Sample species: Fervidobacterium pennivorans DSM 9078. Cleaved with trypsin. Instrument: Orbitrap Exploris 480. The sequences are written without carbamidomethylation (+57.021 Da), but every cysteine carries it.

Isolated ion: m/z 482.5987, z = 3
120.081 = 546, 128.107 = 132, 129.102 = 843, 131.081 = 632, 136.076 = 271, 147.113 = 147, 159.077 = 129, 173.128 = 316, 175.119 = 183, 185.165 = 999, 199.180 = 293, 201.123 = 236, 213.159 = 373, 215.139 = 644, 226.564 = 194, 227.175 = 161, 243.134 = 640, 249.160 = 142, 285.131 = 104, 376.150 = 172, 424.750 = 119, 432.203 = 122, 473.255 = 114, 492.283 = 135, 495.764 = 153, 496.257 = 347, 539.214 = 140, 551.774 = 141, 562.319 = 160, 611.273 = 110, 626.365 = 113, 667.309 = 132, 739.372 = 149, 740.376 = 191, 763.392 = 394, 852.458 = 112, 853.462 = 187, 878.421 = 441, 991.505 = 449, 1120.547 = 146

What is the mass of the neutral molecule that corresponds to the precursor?
M = (m/z − 1.00728) × 3 = 1444.774 Da.

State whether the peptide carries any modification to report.
No, none to report.

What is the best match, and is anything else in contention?
VLLELDGTENKSK
Match probability: 0.99
Lower-ranked matches: none

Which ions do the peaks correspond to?
147.113 (y1), 763.392 (y7), 878.421 (y8), 991.505 (y9), 496.257 (y9^2+), 1120.547 (y10), 213.159 (b2), 129.102 (y1-H2O), 551.774 (y10-H2O^2+), 185.165 (a2)